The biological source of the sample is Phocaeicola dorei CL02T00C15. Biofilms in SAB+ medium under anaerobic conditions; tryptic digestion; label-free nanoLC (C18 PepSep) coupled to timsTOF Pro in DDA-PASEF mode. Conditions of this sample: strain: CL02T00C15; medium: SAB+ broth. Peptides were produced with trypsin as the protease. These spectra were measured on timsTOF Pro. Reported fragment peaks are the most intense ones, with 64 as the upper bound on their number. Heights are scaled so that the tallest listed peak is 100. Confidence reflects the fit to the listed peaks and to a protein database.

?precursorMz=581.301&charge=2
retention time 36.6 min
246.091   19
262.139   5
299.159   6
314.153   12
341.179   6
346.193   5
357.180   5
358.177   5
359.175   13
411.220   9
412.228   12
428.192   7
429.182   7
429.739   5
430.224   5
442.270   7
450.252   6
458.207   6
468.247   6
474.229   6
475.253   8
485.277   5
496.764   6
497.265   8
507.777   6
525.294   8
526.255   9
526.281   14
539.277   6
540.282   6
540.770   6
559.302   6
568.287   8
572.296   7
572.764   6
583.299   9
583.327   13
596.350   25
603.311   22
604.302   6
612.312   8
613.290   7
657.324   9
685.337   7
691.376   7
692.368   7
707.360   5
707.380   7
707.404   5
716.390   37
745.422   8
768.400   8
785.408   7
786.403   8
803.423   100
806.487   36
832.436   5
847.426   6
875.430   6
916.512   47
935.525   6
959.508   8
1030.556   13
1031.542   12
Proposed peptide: MNISLQNVDK, high
Calculated mass: 1160.5860 Da | Share of listed intensity explained: 44% | Residues the ladder does not order: N7-V8, D9-K10
Peak annotations:
246.091   19 (b2)
262.139   5 (y2)
299.159   6 (?)
314.153   12 (?)
341.179   6 (?)
346.193   5 (?)
357.180   5 (?)
358.177   5 (?)
359.175   13 (b3)
411.220   9 (?)
412.228   12 (?)
428.192   7 (b4-H2O)
429.182   7 (b4-NH3)
429.739   5 (?)
430.224   5 (?)
442.270   7 (internal ISLQ)
450.252   6 (y8-NH3++)
458.207   6 (?)
468.247   6 (?)
474.229   6 (?)
475.253   8 (y4)
485.277   5 (?)
496.764   6 (?)
497.265   8 (?)
507.777   6 (?)
525.294   8 (?)
526.255   9 (?)
526.281   14 (?)
539.277   6 (?)
540.282   6 (?)
540.770   6 (?)
559.302   6 (?)
568.287   8 (?)
572.296   7 (parent-H2O++)
572.764   6 (?)
583.299   9 (?)
583.327   13 (?)
596.350   25 (?)
603.311   22 (y5)
604.302   6 (?)
612.312   8 (?)
613.290   7 (?)
657.324   9 (?)
685.337   7 (?)
691.376   7 (?)
692.368   7 (?)
707.360   5 (?)
707.380   7 (?)
707.404   5 (?)
716.390   37 (y6)
745.422   8 (?)
768.400   8 (?)
785.408   7 (y7-H2O)
786.403   8 (y7-NH3)
803.423   100 (y7)
806.487   36 (?)
832.436   5 (?)
847.426   6 (?)
875.430   6 (?)
916.512   47 (y8)
935.525   6 (?)
959.508   8 (?)
1030.556   13 (y9)
1031.542   12 (?)